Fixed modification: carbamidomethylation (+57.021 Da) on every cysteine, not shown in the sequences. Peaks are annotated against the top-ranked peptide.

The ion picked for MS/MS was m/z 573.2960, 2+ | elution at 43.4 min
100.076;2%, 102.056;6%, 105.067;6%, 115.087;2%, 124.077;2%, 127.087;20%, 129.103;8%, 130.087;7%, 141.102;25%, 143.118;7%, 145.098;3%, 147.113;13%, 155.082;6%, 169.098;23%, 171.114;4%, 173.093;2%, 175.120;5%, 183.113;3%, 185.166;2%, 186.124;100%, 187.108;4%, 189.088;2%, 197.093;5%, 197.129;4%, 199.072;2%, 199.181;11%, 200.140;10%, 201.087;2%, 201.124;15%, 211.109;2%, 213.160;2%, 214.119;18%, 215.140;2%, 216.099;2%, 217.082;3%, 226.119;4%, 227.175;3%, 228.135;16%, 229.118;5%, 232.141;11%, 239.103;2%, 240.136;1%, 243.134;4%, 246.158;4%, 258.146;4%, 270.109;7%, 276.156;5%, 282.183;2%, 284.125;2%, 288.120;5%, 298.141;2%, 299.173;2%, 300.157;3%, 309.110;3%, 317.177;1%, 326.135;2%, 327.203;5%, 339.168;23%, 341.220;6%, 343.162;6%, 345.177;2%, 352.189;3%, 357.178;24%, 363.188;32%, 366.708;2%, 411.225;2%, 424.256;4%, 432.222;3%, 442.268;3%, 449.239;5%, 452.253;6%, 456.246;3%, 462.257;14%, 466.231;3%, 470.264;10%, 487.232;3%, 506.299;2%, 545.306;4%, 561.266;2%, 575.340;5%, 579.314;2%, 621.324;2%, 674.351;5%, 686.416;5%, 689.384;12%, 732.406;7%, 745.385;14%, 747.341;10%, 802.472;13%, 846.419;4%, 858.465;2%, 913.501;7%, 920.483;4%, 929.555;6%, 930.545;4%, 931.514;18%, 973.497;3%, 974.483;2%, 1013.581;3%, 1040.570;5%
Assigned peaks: imm E at 102.06 | a2 at 145.10 | b2-H2O at 155.08 | b2 at 173.09 | y1 at 175.12 | y2 at 232.14 | b3-H2O at 270.11 | b3 at 288.12 | y5 at 545.31 | y6 at 674.35 | y7 at 745.39 | y8 at 858.47 | y9 at 973.50
ID: ATDIAEVVDGR [fairly confident, 90%]
Chemical formula: C47H80N14O19; Monoisotopic mass: 1144.5724 Da; Explained intensity: 10%; Bonds covered: 7 of 10; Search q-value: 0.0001; Measured neutral mass: 1144.577 Da

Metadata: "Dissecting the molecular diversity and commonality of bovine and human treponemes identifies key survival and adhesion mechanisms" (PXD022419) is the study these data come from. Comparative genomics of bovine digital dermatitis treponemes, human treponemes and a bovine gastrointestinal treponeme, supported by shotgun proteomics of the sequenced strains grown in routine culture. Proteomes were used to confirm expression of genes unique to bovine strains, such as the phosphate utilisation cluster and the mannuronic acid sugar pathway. Conditions of this sample: organism: Treponema sp. T19; material: cell pellet. Protease: trypsin. These spectra were measured on Q Exactive.